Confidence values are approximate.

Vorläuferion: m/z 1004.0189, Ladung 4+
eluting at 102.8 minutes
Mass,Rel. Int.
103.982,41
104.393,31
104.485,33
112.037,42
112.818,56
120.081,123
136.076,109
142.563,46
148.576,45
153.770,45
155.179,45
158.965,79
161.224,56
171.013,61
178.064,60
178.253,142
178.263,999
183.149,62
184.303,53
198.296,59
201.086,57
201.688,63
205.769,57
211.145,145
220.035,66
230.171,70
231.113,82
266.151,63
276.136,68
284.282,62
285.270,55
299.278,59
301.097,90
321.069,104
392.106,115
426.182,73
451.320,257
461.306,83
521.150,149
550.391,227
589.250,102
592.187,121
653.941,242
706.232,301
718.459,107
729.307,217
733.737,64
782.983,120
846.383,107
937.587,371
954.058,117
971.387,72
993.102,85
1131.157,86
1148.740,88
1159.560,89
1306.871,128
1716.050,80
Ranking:
  C[Carbamidomethyl]C[Carbamidomethyl]AEANPPAC[Carbamidomethyl]YGTVLAEFQPLVEEPK[TMTpro]NLVK[TMTpro] - 90%
Molecular formula: C165[13C]14H284N40[15N]4O53S3
Precursor error: +1.8 ppm
Protein match: Albumin (Alb, P07724)
Residues: 384-413
Measured neutral mass: 4012.046 Da
What each peak is: {"y1": 451.320, "y2": 550.391, "y6": 1306.871, "y6(2+)": 653.941, "y7(2+)": 718.459, "y8(2+)": 782.983, "y11(2+)": 937.587, "b2": 321.069, "b3": 392.106, "b4": 521.150, "b5": 592.187, "b6": 706.232, "y12-NH3(2+)": 993.102, "y14-NH3(2+)": 1131.157, "int PL-CO": 183.149, "int AE": 201.086, "int PL": 211.145, "int PPA": 266.151, "int FQ": 276.136, "int PPAC[Carbamidomethyl]": 426.182, "int PPAC[Carbamidomethyl]Y": 589.250, "imm. F": 120.081, "imm. Y": 136.076}

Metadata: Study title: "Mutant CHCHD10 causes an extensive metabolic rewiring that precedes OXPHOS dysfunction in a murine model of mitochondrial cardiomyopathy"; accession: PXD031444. This sample is of Mus musculus origin. Proteolysis was carried out with trypsin. The spectra come from Orbitrap Fusion Lumos, and fragmentation was by HCD.